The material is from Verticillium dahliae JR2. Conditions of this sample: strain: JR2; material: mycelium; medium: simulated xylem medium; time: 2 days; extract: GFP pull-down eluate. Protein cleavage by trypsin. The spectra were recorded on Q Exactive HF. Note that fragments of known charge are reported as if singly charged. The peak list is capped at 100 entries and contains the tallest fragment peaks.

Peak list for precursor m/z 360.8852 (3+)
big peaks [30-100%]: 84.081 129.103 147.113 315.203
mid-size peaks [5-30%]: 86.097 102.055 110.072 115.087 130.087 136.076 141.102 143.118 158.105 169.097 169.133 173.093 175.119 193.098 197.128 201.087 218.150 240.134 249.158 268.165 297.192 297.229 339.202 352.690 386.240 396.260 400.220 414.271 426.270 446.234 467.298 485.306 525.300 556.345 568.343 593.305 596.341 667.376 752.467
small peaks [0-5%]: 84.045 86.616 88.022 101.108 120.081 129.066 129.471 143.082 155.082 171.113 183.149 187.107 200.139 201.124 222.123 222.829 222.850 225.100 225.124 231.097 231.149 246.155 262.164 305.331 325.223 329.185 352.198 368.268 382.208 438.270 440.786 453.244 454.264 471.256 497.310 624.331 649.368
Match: AEKPVAAVPAK
Estimated confidence: 99%
Elemental formula: C49H85N13O14
Error: -0.1 ppm
Observed mass: 1079.634 Da
Marked peaks:
* 147.113 = y_1
* 218.150 = y_2
* 315.203 = y_3
* 158.105 = y_3 2+
* 414.271 = y_4
* 485.306 = y_5
* 556.345 = y_6
* 752.467 = y_8
* 440.786 = y_9 2+
* 201.087 = b_2
* 329.185 = b_3
* 525.300 = b_5
* 596.341 = b_6
* 667.376 = b_7
* 129.103 = y_1-H2O
* 130.087 = y_1-NH3
* 200.139 = y_2-H2O
* 201.124 = y_2-NH3
* 297.192 = y_3-H2O
* 396.260 = y_4-H2O
* 649.368 = b_7-H2O
* 173.093 = a_2
* 497.310 = a_5
* 568.343 = a_6
* 115.087 = internal AA-CO
* 141.102 = internal PA-CO
* 143.082 = internal AA
* 143.118 = internal VA-CO
* 169.097 = internal PA
* 169.133 = internal PV-CO
* 171.113 = internal VA
* 197.128 = internal PV
* 268.165 = internal PVA
* 325.223 = internal KPV
* 339.202 = internal PVAA
* 438.270 = internal PVAAV
* 454.264 = internal EKPV
* 84.045 = immonium E-H2O
* 84.081 = immonium K-NH3
* 101.108 = immonium K
* 102.055 = immonium E